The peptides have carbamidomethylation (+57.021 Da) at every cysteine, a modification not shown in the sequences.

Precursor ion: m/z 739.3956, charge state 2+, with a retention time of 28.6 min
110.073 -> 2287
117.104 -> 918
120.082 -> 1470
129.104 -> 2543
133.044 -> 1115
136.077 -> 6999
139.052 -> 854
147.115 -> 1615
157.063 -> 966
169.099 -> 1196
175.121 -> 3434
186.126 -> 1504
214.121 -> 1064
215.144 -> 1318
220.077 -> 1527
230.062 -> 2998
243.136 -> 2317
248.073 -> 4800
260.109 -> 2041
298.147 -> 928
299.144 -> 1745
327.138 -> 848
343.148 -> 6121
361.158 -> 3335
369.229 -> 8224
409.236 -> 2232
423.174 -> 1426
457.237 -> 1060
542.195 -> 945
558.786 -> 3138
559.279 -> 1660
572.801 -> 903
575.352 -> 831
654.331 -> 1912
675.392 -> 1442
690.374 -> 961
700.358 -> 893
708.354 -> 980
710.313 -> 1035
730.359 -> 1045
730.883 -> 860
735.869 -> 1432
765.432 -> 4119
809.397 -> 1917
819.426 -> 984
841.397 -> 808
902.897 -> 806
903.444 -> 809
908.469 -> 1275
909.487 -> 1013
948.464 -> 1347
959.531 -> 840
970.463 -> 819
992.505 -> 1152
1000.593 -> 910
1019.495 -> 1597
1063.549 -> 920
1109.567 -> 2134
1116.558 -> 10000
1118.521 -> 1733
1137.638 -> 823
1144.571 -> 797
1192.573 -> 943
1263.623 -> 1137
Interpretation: IEVDLVTHSDPPR, 0.99
Formula: C64H104N18O22; Share of listed intensity explained: 21%; Cleavages seen: 7 of 12; Protein match: Nuclear factor NF-kappa-B p100 subunit (NFKB2, Q00653); Protein positions: 91-103
Ion assignments: 110.073: Imm-H, 175.121: y(1), 215.144: a(2), 243.136: b(2), 369.229: y(3), 457.237: b(4), 708.354: y(6), 730.883: precursor-NH3++, 809.397: y(7), 908.469: y(8), 1109.567: b(10)
Apparently also in the isolation window: CSLPAEEDSVLEK/2 at m/z 738.86, with 147.115: y(1), 248.073: b(2), 361.158: b(3), 690.374: y(6), 948.464: y(8), 1019.495: y(9), 1116.558: y(10)

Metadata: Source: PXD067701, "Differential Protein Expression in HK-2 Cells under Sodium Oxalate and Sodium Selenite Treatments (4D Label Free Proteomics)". Sample species: Homo sapiens. The sample was digested using trypsin. Mass spectrometer Q Exactive, fragmentation HCD.